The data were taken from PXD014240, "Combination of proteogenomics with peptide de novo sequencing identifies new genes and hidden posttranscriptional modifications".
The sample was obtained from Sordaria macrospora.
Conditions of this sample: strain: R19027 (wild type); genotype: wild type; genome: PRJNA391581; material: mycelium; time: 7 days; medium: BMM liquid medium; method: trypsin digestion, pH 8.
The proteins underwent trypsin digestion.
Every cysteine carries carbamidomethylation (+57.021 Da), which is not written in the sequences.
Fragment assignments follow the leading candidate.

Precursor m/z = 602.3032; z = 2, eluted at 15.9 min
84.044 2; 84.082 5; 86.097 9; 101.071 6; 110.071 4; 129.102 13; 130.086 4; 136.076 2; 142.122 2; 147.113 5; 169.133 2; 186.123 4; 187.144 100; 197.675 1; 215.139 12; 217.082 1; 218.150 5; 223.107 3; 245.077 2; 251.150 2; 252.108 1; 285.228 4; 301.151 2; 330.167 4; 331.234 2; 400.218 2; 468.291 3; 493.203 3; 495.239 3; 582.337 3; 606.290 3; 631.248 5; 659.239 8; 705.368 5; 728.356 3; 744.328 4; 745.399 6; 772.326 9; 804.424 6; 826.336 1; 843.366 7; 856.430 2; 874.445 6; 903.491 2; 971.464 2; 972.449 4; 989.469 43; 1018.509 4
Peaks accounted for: 147.113 [y1 +K], 218.150 [y2 +A], 331.234 [y3 +L], 468.291 [y4 +H], 582.337 [y5 +N], 745.399 [y6 +Y], 874.445 [y7 +E], 989.469 [y8 +D], 495.239 [y8++], 215.139 [b2 +TI], 330.167 [b3 +D], 129.102 [y1-H2O], 130.086 [y1-NH3], 856.430 [y7-H2O], 971.464 [y8-H2O], 972.449 [y8-NH3], 187.144 [a2], 217.082 [int. DE-CO], 245.077 [int. DE], 251.150 [int. HL], 252.108 [int. NH], 84.044 [imm E-H2O], 84.082 [imm K-NH3], 86.097 [imm L/I], 110.071 [imm H], 136.076 [imm Y]
Peptide call: TIDEYNHLAK
How sure: 0.99
Molecular formula: C53H82N14O18; Monoisotopic mass: 1202.5932 Da; Precursor error: -1.1 ppm; Explained intensity: 74%; Bond coverage: 8 of 9; Taxon: Sordaria macrospora; Precursor neutral mass: 1202.592 Da; Order not shown by the fragments: T1-I2